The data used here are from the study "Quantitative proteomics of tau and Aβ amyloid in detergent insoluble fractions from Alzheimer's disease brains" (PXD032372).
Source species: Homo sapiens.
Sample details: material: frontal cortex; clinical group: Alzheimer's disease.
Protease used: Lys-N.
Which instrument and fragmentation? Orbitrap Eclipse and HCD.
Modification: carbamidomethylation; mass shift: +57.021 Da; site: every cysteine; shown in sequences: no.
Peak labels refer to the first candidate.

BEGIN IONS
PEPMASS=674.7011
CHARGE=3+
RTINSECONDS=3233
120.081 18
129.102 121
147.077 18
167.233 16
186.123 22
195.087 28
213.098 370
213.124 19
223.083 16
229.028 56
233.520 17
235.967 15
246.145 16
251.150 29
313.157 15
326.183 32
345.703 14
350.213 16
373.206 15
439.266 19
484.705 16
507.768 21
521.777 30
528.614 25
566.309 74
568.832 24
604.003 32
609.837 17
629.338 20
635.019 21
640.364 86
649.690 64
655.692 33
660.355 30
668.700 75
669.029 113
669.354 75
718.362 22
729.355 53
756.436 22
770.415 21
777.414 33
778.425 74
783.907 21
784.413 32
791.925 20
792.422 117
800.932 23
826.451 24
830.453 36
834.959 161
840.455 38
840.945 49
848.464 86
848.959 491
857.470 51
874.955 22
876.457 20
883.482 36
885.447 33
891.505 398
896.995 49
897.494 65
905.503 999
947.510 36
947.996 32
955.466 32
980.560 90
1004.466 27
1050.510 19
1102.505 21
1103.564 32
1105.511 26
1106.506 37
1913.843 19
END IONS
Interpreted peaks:
  905.503 b16^2
  848.959 b15^2
  213.098 y2
  834.959 y14^2
  792.422 b14^2
  669.029 precursor-NH3^3
  980.560 b9
  668.700 precursor-H2O^3
  897.494 b16-NH3^2+i
  896.995 b16-NH3^2
  840.455 b15-NH3^2
  883.482 y15^2
  947.510 y17^2
  326.183 y3
  784.413 b14-NH3^2+i
  521.777 y9^2
  251.150 LH internal
  195.087 y2-H2O
  568.832 b10^2
  186.123 b2
  874.955 y15-NH3^2
  770.415 y13^2
  783.907 b14-NH3^2
  439.266 y4
  120.081 b3-H2O^2
Putative IDs:
  KGAPERILDRCSSILLHG - firm, 99%
PTMs: only the fixed ones | Monoisotopic mass: 2021.0840 Da | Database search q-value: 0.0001 | Protein match: Sodium/potassium-transporting ATPase subunit alpha-1 (ATP1A1, P05023) | Location: 508-525